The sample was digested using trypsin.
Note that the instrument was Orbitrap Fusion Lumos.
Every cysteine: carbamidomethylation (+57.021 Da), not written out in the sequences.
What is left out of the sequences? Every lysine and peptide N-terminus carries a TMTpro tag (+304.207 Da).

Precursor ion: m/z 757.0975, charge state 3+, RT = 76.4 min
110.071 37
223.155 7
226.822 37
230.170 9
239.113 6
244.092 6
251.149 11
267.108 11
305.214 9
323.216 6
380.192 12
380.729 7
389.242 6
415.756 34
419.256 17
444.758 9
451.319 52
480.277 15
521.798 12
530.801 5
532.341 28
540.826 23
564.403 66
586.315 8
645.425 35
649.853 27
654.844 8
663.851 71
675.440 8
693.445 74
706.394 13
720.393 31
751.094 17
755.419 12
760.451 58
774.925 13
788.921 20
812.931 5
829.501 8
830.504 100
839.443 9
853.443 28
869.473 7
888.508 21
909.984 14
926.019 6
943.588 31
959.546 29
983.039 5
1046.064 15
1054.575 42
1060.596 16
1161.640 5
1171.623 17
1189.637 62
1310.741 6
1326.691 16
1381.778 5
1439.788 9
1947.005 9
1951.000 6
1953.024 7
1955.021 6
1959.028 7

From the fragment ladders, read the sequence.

At charge 3+, a precursor m/z of 757.0975 gives a neutral mass of 2268.271 Da.

y series, read from the C-terminus, beginning at water plus a proton (19.018):
y1 451.319: +432.301 = K(+304.21)
y2 564.403: +113.084 = L/I
y3 693.445: +129.042 = E
y4 830.504: +137.059 = H
y5 943.588: +113.084 = L/I
y(n) 1310.741: +367.153 = a gap of unknown composition
y(n) 1381.778: +71.037 = A
The gap from the last y ion to the whole peptide (MH+) is 887.50, which corresponds to a gap of unknown composition

b ladder, starting at 1.007 for a proton, read from the N-terminus:
b1 419.256: +418.249 = N with the terminal +304.21
b2 532.341: +113.085 = L/I
b3 645.425: +113.084 = L/I
b4 760.451: +115.026 = D
b5 888.508: +128.057 = Q
b6 959.546: +71.038 = A
b7 1060.596: +101.050 = T
b8 1189.637: +129.041 = E
b9 1326.691: +137.054 = H
b10 1439.788: +113.097 = L/I

The peptide that matches is NLLDQATEHLHELK, with a calculated mass of 2268.272 Da. Telling L from I takes more than these masses.

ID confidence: firm
Labelled peaks:
ion	m/z
Imm-H	110.071
internal-HL-28	223.155
internal-EH-28	239.113
internal-DQ	244.092
internal-HL	251.149
internal-EH	267.108
tag ion	305.214
internal-EHL	380.192
y4^2	415.756
b1	419.256
y1	451.319
b2	532.341
y6^2	540.826
y2	564.403
b3	645.425
b9-18^2	654.844
b9^2	663.851
y3-18	675.440
y3	693.445
b10^2	720.393
precursor-18^3	751.094
y10^2	755.419
b4	760.451
b11^2	788.921
y11^2	812.931
y4	830.504
b12^2	853.443
y12^2	869.473
b5	888.508
b13^2	909.984
y13^2	926.019
y5	943.588
b6	959.546
b7	1060.596
a8	1161.640
b8-18	1171.623
b8	1189.637
y8	1310.741
b9	1326.691
y9	1381.778
b10	1439.788